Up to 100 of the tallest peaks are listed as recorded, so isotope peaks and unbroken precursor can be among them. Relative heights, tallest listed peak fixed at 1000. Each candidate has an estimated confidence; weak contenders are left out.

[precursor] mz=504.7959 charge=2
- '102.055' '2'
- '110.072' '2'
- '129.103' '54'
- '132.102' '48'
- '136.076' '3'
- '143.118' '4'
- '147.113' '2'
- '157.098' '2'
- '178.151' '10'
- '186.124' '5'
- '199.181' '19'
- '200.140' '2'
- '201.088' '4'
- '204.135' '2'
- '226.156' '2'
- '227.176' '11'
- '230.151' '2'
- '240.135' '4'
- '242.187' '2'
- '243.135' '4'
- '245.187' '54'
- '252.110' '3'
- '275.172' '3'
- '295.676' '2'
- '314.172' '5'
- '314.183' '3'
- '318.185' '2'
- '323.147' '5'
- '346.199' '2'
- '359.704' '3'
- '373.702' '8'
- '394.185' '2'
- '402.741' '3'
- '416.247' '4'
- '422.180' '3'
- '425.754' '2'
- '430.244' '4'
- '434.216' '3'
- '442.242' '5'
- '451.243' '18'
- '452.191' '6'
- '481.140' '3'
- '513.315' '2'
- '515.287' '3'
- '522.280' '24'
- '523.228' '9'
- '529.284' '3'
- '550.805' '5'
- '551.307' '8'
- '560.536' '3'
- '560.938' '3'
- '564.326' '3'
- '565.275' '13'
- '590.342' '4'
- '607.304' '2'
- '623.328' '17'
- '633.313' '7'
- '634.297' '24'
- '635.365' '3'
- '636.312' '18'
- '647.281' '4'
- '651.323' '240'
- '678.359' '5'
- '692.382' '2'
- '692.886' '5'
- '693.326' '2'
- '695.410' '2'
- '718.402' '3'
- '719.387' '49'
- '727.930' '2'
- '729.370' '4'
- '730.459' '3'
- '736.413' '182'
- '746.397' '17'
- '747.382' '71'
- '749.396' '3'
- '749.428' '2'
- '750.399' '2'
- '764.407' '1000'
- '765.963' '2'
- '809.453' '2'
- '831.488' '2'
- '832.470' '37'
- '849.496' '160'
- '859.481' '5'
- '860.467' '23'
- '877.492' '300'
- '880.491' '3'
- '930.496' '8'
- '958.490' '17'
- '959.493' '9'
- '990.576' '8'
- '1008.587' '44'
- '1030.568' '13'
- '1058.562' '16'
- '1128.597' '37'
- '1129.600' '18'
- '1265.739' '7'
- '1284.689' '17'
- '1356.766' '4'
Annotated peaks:
y1+	132.102
y2+	245.187
y6+	695.410
y7+	809.453
y8+	880.491
b2+	200.140
b3+	314.183
b4+	451.243
b5+	522.280
b6+	651.323
b7+	764.407
b8+	877.492
y2-H2O+	227.176
b4-NH3+	434.216
b6-H2O+	633.313
b6-NH3+	634.297
b7-H2O+	746.397
b7-NH3+	747.382
b7-H2O++	373.702
b8-H2O+	859.481
b8-NH3+	860.467
b8-H2O++	430.244
a6+	623.328
a7+	736.413
a8+	849.496
p+	1008.587
int AE	201.088
int EL	243.135
int NH	252.110
int AEL	314.172
int ANH	323.147
int ANHA	394.185
int NHAE	452.191
E immonium	102.055
H immonium	110.072
Possible sequences:
1. KANHAELIL (confidence 0.98)
Mods: none; Molecular formula: C45H77N13O13; Theoretical neutral mass: 1007.5764 Da; Precursor error: +0.9 ppm; Cleavages seen: 8 of 8; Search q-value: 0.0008; From protein: Squalene monooxygenase (SQLE, Q14534); Location: 318-326; Organism: Homo sapiens; Stretches of unproven order: none

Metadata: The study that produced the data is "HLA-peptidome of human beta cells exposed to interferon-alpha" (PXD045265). Source species: Homo sapiens. The peptides were not produced by a protease digestion step. Spectra were acquired on Q Exactive HF.